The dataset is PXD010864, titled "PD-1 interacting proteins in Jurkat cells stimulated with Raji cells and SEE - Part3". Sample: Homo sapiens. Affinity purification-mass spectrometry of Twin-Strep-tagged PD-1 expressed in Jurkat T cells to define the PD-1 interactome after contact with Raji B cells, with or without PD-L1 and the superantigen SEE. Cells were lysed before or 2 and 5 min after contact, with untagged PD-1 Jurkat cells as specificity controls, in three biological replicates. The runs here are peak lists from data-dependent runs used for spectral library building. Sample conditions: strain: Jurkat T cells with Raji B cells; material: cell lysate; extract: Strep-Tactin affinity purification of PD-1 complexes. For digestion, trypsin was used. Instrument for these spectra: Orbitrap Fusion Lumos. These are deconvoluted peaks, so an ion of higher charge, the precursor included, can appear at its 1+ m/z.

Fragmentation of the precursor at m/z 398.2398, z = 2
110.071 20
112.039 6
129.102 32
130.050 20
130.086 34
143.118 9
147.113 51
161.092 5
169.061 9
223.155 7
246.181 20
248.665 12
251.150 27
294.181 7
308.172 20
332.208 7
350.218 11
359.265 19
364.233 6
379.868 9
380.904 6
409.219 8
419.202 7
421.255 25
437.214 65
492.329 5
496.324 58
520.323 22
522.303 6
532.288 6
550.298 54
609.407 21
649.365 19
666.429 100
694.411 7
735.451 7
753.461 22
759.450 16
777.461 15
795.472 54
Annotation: [(147.113, "y1"), (246.181, "y2"), (359.265, "y3"), (496.324, "y4"), (248.665, "y4(2+)"), (609.407, "y5"), (666.429, "y6"), (130.050, "b1"), (437.214, "b4"), (550.298, "b5"), (649.365, "b6"), (129.102, "y1-H2O"), (130.086, "y1-NH3"), (169.061, "b2-H2O"), (419.202, "b4-H2O"), (532.288, "b5-H2O"), (409.219, "a4"), (522.303, "a5"), (795.472, "precursor"), (223.155, "LH-CO internal"), (251.150, "LH internal"), (308.172, "GLH internal"), (350.218, "HLV internal"), (364.233, "LHL internal"), (421.255, "GLHL internal"), (110.071, "H immonium")]
Leading candidate: (ac)-SGLHLVK [firm, 99%]
Mods: acetylation on the N-terminus; Elemental formula: C36H62N10O10; Monoisotopic mass: 794.4650 Da; Precursor mass error: +0.0 ppm; Intensity explained: 83%; Backbone bonds with an ion: 6 of 6; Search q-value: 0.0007; Order not shown by the fragments: none